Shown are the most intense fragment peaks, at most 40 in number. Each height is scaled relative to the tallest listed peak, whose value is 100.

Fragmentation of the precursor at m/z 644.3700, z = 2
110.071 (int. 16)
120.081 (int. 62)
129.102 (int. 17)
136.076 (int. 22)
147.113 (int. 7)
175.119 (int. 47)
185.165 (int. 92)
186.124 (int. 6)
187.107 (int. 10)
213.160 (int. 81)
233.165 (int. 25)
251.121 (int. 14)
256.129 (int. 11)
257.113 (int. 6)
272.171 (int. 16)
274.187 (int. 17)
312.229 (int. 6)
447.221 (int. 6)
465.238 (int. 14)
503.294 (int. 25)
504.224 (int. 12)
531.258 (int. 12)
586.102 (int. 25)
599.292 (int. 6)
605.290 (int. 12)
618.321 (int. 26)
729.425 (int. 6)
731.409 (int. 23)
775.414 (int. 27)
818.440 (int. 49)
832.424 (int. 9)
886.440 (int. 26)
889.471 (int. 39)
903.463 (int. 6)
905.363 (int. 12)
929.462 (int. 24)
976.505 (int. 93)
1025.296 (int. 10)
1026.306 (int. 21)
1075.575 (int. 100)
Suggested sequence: LVVSASLDQTVR (confidence 90%)
Modified residues: none | Chemical formula: C55H98N16O19 | Calculated mass: 1286.7194 Da | Intensity explained: 59% | Cleavages seen: 9 of 11 | Protein's organism: Homo sapiens | Observed mass: 1286.725 Da | Order taken from the database: L1-V2, Q9-T10
What each peak is:
110.071 (int. 16) <unknown>
120.081 (int. 62) <unknown>
129.102 (int. 17) <unknown>
136.076 (int. 22) <unknown>
147.113 (int. 7) <unknown>
175.119 (int. 47) <y1>
185.165 (int. 92) <a2>
186.124 (int. 6) <unknown>
187.107 (int. 10) <internal-VS>
213.160 (int. 81) <b2>
233.165 (int. 25) <unknown>
251.121 (int. 14) <unknown>
256.129 (int. 11) <unknown>
257.113 (int. 6) <unknown>
272.171 (int. 16) <unknown>
274.187 (int. 17) <y2>
312.229 (int. 6) <b3>
447.221 (int. 6) <unknown>
465.238 (int. 14) <unknown>
503.294 (int. 25) <y4>
504.224 (int. 12) <unknown>
531.258 (int. 12) <unknown>
586.102 (int. 25) <unknown>
599.292 (int. 6) <unknown>
605.290 (int. 12) <unknown>
618.321 (int. 26) <y5>
729.425 (int. 6) <unknown>
731.409 (int. 23) <y6>
775.414 (int. 27) <unknown>
818.440 (int. 49) <y7>
832.424 (int. 9) <unknown>
886.440 (int. 26) <unknown>
889.471 (int. 39) <y8>
903.463 (int. 6) <unknown>
905.363 (int. 12) <unknown>
929.462 (int. 24) <unknown>
976.505 (int. 93) <y9>
1025.296 (int. 10) <unknown>
1026.306 (int. 21) <unknown>
1075.575 (int. 100) <y10>

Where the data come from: The biological material was derived from Homo sapiens. Fragmentation mode: HCD.